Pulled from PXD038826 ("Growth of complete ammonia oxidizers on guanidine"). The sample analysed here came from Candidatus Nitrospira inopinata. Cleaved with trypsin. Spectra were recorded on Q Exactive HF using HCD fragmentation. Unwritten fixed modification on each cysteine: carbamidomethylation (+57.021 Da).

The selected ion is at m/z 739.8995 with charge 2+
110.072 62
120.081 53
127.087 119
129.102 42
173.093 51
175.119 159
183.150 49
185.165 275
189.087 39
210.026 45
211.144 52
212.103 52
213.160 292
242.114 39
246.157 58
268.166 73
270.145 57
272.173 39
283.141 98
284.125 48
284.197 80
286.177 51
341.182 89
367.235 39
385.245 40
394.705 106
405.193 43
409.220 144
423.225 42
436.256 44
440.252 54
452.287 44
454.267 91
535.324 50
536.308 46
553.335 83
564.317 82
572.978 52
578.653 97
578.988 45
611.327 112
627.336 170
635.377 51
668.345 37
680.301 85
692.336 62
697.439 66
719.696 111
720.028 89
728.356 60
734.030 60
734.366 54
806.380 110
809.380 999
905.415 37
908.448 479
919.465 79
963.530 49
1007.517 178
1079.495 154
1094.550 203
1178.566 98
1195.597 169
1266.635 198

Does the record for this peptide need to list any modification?
No, nothing to report.

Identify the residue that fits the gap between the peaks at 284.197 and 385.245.
The difference is 101.048, which corresponds to threonine (T), residue mass 101.048.

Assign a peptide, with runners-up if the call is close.
VLATSVVPTSDAYR
Match confidence: very high

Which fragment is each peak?
internal AT at 173.093, y1 at 175.119, a2 at 185.165, internal TS at 189.087, b2 at 213.160, internal LAT-H2O at 268.166, b3 at 284.197, internal LAT at 286.177, b4-H2O at 367.235, b4 at 385.245, y7²⁺ at 405.193, y3 at 409.220, b5-H2O at 454.267, b6-H2O at 553.335, y7 at 809.380, y8 at 908.448, y9 at 1007.517, y10 at 1094.550, y11-NH3 at 1178.566, y11 at 1195.597, y12 at 1266.635